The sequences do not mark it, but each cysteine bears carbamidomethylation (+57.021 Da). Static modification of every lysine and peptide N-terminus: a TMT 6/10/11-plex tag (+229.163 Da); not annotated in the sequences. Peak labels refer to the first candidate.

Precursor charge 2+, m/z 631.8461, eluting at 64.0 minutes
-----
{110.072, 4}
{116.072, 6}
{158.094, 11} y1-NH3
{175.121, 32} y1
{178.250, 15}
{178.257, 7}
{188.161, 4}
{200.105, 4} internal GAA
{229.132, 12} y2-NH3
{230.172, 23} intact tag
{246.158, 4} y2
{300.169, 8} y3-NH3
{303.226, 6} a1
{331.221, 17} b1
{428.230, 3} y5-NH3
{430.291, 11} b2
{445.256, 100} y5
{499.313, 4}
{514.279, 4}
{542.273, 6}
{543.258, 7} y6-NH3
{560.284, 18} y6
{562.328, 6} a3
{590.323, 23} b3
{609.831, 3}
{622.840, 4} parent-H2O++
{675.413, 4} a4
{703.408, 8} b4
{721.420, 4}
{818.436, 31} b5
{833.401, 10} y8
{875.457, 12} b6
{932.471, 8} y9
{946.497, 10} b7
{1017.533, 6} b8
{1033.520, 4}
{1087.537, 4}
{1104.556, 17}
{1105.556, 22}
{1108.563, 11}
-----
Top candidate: TVCLN[+0.9840]GAAAR
Posterior probability: 0.99
Formula: C49[13C]4H92N15[15N]O17S
Calculated mass: 1261.6652 Da
Intensity explained: 77%
Bond coverage: 9 of 9
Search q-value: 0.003
Neutral mass: 1261.678 Da

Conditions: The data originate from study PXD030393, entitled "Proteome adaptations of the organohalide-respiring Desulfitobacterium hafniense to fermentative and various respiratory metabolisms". Source species: Desulfitobacterium hafniense DCB-2. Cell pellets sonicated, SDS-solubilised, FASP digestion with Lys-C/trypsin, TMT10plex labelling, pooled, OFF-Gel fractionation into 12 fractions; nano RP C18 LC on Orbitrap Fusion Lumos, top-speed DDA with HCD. Recorded for this sample: strain: DCB-2; material: cells; extract: OFF-Gel peptide fraction; fraction: 08. enzyme=trypsin. Setup: Orbitrap Fusion Lumos, HCD.